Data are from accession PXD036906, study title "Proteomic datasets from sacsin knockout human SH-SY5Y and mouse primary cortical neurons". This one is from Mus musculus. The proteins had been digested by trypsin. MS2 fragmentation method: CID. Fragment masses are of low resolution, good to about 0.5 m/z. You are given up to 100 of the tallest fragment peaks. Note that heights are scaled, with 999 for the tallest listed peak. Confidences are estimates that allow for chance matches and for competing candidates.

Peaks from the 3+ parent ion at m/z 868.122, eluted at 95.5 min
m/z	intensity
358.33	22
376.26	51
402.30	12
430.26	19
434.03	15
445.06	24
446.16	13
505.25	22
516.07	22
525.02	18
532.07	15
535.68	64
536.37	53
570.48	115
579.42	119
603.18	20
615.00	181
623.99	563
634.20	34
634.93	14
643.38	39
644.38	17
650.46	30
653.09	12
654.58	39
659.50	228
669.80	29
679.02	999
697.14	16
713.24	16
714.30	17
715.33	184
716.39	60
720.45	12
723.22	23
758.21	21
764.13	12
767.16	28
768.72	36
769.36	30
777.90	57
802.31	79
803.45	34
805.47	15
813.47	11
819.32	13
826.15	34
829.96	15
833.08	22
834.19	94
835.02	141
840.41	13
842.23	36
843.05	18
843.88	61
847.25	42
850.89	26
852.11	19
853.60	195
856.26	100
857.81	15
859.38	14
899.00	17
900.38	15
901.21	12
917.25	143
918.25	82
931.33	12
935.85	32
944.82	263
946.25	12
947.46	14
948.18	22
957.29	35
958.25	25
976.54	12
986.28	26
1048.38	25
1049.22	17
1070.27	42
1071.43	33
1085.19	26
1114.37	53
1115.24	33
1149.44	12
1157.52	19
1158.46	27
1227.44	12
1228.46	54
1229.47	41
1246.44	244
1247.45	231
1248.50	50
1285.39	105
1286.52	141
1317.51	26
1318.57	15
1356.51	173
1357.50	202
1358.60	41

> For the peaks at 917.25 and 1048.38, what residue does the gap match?
Observed difference: 131.13. Matching residue: methionine (M). Residue mass: 131.04.

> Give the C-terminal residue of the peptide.
It is lysine (K).

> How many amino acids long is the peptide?
Its length is 19 residues.

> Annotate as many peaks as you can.
505.25 → y2
579.42 → b8^2
623.99 → y9^2
634.20 → b9-H2O^2
659.50 → y10^2
679.02 → b10^2
715.33 → y4
716.39 → y4 iso1
723.22 → y11^2
768.72 → b12-H2O^2
777.90 → b12^2
802.31 → y5
803.45 → y5 iso1
834.19 → b13-H2O^2
842.23 → b5
843.05 → b5 iso1
917.25 → y6
918.25 → y6 iso1
944.82 → b15^2
957.29 → b6
958.25 → b6 iso1
1048.38 → y7
1049.22 → y7 iso1
1228.46 → y9-H2O
1246.44 → y9
1247.45 → y9 iso1
1285.39 → b9
1317.51 → y10
1318.57 → y10 iso1
1356.51 → b10

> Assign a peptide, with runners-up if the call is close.
[TMT6plex]-LSPWEDLSQAPTMDSPLEK[TMT6plex] (prob. 99%)

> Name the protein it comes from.
Phospholipid phosphatase-related protein type 2 (Plppr2, Q8VCY8), residues 298 to 316.

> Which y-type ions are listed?
y2, y4, y5, y6, y7, y9, y10 and y11.

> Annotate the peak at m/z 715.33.
The peak at m/z 715.33 is y4: the last 4 residues (PLEK), charge 1+.

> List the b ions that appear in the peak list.
b5, b6, b8, b9, b10, b12 and b15.